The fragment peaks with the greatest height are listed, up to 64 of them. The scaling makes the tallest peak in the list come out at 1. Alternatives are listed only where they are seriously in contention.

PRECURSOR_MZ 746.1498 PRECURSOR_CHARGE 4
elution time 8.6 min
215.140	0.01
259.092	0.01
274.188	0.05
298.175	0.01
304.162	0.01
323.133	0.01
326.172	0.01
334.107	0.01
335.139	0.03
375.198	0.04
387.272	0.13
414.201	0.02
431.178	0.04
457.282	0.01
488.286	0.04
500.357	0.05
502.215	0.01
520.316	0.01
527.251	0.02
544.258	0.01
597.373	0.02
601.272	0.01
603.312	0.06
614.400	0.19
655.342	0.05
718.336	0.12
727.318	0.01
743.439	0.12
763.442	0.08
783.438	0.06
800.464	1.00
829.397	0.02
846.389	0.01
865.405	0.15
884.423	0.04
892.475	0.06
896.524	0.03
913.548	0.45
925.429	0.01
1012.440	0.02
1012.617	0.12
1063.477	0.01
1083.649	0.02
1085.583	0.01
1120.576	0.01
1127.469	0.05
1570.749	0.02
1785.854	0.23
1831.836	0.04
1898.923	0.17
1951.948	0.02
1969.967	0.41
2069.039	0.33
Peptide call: SPLDNKPFEEYLHSQIAVIGENILVR (0.99)
Elemental formula: C135H213N35O41
Theoretical neutral mass: 2980.5658 Da
Precursor mass error: +1.4 ppm
Neutral mass: 2980.570 Da
Residues the ladder does not order: S1-L3, D4-N5, P7-H13, V25-R26
Annotated peaks:
internal EE 259.092
y2 274.188
b3 298.175
internal PLD 326.172
y3 387.272
internal IGEN 414.201
y8(2+) 457.282
y4 500.357
b5 527.251
y5-17 597.373
y5 614.400
b6 655.342
y6 743.439
y7-17 783.438
y7 800.464
b14(2+) 829.397
b15-18(2+) 884.423
y8-17 896.524
y8 913.548
y9 1012.617
y10 1083.649
b13 1570.749
b15 1785.854
b16 1898.923
b17-18 1951.948
b17 1969.967
b18 2069.039

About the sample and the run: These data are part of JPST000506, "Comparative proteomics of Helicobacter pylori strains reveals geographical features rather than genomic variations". Conditions of this sample: organism: Helicobacter pylori. Protein digestion was performed with trypsin.